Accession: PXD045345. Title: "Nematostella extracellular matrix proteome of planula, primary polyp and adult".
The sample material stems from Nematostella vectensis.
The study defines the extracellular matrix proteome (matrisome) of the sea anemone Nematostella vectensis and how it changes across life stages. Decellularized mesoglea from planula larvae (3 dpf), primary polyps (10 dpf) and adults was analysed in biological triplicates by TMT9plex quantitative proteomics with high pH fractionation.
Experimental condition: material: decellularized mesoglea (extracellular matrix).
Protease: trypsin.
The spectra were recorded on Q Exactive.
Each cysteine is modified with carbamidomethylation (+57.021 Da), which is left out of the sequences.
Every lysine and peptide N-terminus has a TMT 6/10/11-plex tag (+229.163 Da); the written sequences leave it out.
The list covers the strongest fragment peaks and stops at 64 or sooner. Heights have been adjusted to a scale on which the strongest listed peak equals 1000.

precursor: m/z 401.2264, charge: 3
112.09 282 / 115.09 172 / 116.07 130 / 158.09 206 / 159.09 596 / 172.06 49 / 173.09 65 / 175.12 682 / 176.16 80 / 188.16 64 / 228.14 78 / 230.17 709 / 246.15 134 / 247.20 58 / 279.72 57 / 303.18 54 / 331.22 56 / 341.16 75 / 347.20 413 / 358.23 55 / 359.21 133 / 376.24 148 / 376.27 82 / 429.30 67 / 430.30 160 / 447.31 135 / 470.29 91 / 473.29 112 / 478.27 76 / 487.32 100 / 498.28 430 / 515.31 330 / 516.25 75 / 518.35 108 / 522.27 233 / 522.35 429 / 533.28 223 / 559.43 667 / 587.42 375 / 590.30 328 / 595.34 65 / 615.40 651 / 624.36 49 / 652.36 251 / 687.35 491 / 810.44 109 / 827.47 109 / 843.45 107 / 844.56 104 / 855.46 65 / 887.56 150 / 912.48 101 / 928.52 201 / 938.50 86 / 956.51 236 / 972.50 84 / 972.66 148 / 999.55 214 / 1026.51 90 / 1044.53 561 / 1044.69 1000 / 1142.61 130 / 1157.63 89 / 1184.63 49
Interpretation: ERPGWTAR [0.99]
Mods: only the fixed ones
Chemical formula: C50[13C]4H85N16[15N]O14
Precursor error: +0.6 ppm
Intensity explained: 48%
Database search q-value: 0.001
Protein: Uncharacterized protein (NEMVEDRAFT_v1g233305, A7SK16)
Protein positions: 408-415
Organism: Nematostella vectensis
Measured neutral mass: 1200.657 Da
Stretches of unproven order: none
Peak annotations:
imm R-NH3	112.09
y1-NH3	158.09
imm W	159.09
y1	175.12
y2-H2O	228.14
intact tag	230.17
y2	246.15
a1	331.22
internal PGW	341.16
y3	347.20
b1	359.21
a2	487.32
b2-NH3	498.28
b2	515.31
y4-NH3	516.25
y4	533.28
y5	590.30
b3-NH3	595.34
b4-NH3	652.36
y6	687.35
a5	827.47
y7	843.45
b5	855.46
a6	928.52
b6-H2O	938.50
b6	956.51